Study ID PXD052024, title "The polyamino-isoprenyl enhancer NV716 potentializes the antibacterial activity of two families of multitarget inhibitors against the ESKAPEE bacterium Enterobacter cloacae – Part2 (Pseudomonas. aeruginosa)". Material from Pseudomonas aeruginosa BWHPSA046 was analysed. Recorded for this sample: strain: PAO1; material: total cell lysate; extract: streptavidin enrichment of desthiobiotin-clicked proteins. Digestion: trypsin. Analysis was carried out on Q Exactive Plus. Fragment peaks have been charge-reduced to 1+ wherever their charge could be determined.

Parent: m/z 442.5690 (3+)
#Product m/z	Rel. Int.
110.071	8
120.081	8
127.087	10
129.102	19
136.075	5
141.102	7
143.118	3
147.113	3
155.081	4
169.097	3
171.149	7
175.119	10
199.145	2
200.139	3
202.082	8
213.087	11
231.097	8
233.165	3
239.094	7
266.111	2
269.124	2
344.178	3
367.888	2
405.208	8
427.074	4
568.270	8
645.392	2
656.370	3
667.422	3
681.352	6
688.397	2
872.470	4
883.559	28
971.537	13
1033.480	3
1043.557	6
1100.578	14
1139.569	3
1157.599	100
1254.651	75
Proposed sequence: APGEVNE[Carbamidomethyl]QLRR (favoured)
Marked peaks:
1157.599	y9
1254.651	y10
1100.578	y8
971.537	y7
127.087	internal PG-CO
175.119	y1
568.270	b6
141.102	a2
872.470	y6
155.081	internal PG
169.097	b2